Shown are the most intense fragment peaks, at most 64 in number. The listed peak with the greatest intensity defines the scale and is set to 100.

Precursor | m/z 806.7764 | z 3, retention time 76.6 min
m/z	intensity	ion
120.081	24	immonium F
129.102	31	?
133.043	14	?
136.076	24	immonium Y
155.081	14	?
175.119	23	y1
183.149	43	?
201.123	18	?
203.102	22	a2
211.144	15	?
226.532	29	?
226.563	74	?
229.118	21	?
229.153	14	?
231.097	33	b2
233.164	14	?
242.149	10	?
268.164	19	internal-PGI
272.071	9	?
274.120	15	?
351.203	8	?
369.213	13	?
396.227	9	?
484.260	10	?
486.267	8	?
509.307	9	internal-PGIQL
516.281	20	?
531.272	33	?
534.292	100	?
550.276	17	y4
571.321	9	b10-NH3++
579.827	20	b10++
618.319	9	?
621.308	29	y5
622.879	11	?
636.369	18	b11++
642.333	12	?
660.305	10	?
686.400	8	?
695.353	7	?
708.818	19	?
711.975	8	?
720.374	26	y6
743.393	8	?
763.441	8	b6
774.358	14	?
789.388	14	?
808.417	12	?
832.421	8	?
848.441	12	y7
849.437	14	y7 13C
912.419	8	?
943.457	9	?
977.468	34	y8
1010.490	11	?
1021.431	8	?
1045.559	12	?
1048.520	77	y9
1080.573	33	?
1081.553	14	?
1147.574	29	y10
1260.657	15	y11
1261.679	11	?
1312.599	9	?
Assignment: TELKKYPGIQLVAEQVANFNR 99%
Modifications: none; Chemical formula: C109H176N30O32; Matched intensity: 37%; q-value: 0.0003; Protein match: Monosaccharide ABC transporter substrate-binding protein, CUT2 family (Ferpe_0154, H9U9W4); Position in protein: 165-185; Order not shown by the fragments: T1-E2, L3-Y6, P7-Q10, N18-N20

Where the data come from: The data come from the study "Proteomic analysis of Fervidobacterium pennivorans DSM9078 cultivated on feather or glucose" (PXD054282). Sample origin: Fervidobacterium pennivorans DSM 9078. The peptides result from digestion with trypsin. Source instrument: Orbitrap Exploris 480.